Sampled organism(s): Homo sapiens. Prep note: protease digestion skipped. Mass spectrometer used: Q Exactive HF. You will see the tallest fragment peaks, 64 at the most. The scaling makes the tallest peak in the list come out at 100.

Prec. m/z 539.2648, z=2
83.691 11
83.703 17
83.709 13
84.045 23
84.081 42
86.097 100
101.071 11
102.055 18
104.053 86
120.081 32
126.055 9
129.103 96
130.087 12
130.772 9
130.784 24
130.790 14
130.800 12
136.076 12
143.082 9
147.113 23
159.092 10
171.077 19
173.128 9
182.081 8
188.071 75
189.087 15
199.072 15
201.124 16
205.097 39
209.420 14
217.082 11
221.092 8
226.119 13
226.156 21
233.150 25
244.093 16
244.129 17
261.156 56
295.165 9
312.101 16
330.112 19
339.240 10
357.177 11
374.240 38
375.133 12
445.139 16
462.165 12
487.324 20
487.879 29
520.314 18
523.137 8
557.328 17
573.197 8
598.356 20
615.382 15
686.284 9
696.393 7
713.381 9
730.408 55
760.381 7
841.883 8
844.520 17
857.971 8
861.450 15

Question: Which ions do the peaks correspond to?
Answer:
84.045: imm E-H2O
84.081: imm K-NH3
86.097: imm L/I
101.071: imm Q
102.055: a1
104.053: imm M
129.103: y1-H2O
130.087: y1-NH3
147.113: y1
189.087: a2
199.072: b2-H2O
217.082: b2
244.093: int(DQ)
244.129: y2-NH3
261.156: y2
330.112: b3-H2O
357.177: int(DQL)
374.240: y3
375.133: int(MDQ)
445.139: b4-H2O
462.165: int(SMDQ)
487.324: y4
573.197: b5-H2O
598.356: y5-NH3
615.382: y5
686.284: b6-H2O
713.381: y6-NH3
730.408: y6
861.450: y7

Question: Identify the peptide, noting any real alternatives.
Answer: {"ESMDQLLNK": 0.99}

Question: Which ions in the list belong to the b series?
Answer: b2.

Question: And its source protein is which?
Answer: Ataxin-2 (ATXN2, Q99700), residues 813 to 821.